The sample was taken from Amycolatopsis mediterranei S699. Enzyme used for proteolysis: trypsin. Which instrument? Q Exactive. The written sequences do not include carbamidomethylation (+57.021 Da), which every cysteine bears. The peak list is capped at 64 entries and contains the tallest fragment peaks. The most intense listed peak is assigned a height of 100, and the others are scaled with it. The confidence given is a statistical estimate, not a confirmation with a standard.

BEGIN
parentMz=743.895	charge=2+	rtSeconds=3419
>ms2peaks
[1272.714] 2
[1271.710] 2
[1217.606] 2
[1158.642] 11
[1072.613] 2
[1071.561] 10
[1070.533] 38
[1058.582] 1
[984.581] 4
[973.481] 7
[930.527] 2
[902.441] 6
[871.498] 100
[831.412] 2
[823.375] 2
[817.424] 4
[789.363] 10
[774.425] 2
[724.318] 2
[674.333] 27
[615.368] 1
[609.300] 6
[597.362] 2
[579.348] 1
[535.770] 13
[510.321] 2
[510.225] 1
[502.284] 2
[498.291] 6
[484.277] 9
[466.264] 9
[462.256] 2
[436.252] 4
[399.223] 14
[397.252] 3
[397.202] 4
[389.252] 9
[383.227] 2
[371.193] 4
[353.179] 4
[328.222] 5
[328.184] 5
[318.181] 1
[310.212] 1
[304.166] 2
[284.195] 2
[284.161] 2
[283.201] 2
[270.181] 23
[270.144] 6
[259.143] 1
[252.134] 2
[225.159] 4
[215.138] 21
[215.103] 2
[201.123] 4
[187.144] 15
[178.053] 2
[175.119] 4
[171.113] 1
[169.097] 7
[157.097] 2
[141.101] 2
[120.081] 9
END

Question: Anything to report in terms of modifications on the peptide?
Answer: No modification to report.

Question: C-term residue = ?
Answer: Lysine, K.

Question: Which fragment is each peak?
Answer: 120.081 = imm F | 157.097 = b2 | 270.181 = b3 | 318.181 = GLF internal | 462.256 = y4 | 535.770 = y10^2 | 609.300 = y11^2 | 674.333 = y6 | 789.363 = y7 | 902.441 = y8 | 973.481 = y9 | 1070.533 = y10 | 1217.606 = y11

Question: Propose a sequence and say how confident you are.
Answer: VGLFPAIDPDDVTK 99%
Likely interfering peptide: TLLSSIPGAAVTSIR, charge 2, m/z 743.44; its peaks: 175.119 = y1 | 215.138 = b2 | 328.222 = b3 | 502.284 = b5 | 615.368 = b6 | 871.498 = y9 | 984.581 = y10 | 1158.642 = y12